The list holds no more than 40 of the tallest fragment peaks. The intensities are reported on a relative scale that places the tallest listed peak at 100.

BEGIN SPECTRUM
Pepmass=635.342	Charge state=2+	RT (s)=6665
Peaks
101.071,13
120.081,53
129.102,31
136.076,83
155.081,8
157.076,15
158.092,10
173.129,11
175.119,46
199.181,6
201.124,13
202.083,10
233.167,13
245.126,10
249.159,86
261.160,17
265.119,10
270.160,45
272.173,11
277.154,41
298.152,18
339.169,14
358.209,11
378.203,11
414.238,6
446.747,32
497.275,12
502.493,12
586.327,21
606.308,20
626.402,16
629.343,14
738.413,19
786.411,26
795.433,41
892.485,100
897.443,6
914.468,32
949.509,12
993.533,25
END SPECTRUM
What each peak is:
* 175.119 = y1
* 738.413 = y6
* 795.433 = y7
* 892.485 = y8
* 446.747 = y8^2
* 993.533 = y9
* 497.275 = y9^2
* 277.154 = b2
* 378.203 = b3
* 158.092 = y1-NH3
* 249.159 = a2
* 155.081 = PG internal
* 173.129 = TV-CO internal
* 201.124 = TV internal
* 265.119 = YT internal
* 136.076 = imm. Y
Assignment: IYTPGSTVLYR (0.99)
Chemical formula: C59H92N14O17
Monoisotopic mass: 1268.6765 Da
Explained intensity: 56%
Backbone bonds with an ion: 5 of 10
Observed mass: 1268.669 Da
Order not fixed by the main ion series: I1-Y2, S6-Y10

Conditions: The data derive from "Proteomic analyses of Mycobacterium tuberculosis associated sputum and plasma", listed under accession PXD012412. Organisms in this study: Mycobacterium tuberculosis and Homo sapiens. Conditions of this sample: extract: FASP tryptic digest. Digestion enzyme: trypsin. MS2 spectra: HCD, acquired on Q Exactive.